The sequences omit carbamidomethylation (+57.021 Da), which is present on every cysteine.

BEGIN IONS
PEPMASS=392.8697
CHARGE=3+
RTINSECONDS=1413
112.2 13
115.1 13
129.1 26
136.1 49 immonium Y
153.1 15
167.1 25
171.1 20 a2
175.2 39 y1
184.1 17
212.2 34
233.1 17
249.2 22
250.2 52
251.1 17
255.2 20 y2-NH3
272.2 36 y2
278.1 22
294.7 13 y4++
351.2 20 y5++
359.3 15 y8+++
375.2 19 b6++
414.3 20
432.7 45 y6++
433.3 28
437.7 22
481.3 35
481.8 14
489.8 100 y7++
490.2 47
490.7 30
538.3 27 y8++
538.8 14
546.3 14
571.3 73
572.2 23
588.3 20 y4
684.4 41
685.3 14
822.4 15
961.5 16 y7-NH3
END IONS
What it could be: {"TPNYICRPR": "99%"}
Mass error: +0.3 ppm
Intensity explained: 40%
Bonds covered: 8 of 8
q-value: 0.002
Protein match: Small ribosomal subunit protein uS4c (rps4, P48270)
Residues: 227-235
Taxon: Chlamydomonas reinhardtii
Precursor neutral mass: 1175.587 Da

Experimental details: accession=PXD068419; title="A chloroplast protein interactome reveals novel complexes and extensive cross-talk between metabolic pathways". The sample was taken from Chlamydomonas reinhardtii. Conditions of this sample: material: cells; genotype: expressing Venus-3xFLAG-tagged chloroplast protein; treatment: anti-FLAG affinity purification; medium: TP medium, air bubbling, 150 umol photons m-2 s-1 light; extract: FLAG pull-down eluate, in-gel tryptic digest. Protein digestion was performed with trypsin. Acquired on Orbitrap Fusion Lumos. Low-resolution MS/MS; allow 0.5 m/z on fragment masses.